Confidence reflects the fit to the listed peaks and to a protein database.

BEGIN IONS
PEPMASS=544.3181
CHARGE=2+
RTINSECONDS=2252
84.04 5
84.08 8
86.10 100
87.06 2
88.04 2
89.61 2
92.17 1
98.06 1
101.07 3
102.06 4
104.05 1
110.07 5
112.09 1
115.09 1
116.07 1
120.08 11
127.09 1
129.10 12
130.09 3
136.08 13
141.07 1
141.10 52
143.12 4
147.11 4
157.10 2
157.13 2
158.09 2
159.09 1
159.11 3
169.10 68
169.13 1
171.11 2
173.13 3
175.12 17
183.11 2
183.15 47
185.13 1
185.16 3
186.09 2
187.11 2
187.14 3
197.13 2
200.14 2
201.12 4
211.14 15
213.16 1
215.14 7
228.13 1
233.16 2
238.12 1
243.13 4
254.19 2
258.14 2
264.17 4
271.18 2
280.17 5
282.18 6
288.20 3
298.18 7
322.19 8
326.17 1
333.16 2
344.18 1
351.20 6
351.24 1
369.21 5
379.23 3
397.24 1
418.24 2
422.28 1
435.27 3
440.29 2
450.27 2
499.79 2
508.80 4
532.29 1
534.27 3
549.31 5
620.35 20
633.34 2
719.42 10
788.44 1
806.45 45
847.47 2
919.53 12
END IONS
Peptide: APISVANFIR
Conf.: 0.99
Molecular formula: C50H82N14O13; Calculated monoisotopic mass: 1086.6186 Da; Error: +2.8 ppm; Bonds covered: 9 of 9; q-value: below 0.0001; Protein's organism: Aliivibrio salmonicida
What each peak is:
mz,ion
86.10,Imm-L/I
87.06,Imm-N
112.09,Imm-R-NH3
120.08,Imm-F
141.10,a2+
143.12,int(VA-CO)
158.09,y1-NH3+
159.11,int(SV-CO)
169.10,b2+
171.11,int(VA)
173.13,int(IS-CO)
175.12,y1+
183.11,int(IS-H2O)
183.15,int(PI-CO)
186.09,int(AN)
187.11,int(SV)
201.12,int(IS)
211.14,int(PI)
254.19,a3+
258.14,int(SVA)
264.17,b3-H2O+
271.18,y2-NH3+
280.17,int(PIS-H2O)
282.18,b3+
288.20,y2+
298.18,int(PIS)
333.16,int(ANF)
351.20,b4-H2O+
369.21,b4+
397.24,int(PISV)
418.24,y3-NH3+
435.27,y3+
450.27,b5-H2O+
499.79,y9-H2O++
508.80,y9++
532.29,y4-NH3+
549.31,y4+
620.35,y5+
719.42,y6+
788.44,y7-H2O+
806.45,y7+
919.53,y8+

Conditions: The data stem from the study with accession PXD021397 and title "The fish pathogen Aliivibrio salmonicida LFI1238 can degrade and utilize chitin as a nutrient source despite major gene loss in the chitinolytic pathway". The biological material was derived from Aliivibrio salmonicida LFI1238. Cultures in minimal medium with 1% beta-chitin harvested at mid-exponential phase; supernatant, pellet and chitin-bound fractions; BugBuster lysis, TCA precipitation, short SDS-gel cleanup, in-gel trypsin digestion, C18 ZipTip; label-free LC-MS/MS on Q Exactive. Sample conditions: strain: LFI1238; medium: minimal medium with 1% beta-chitin as sole carbon source; time: mid-exponential phase. Proteins were proteolysed with trypsin. For these measurements the instrument was Q Exactive and fragmentation was done by HCD.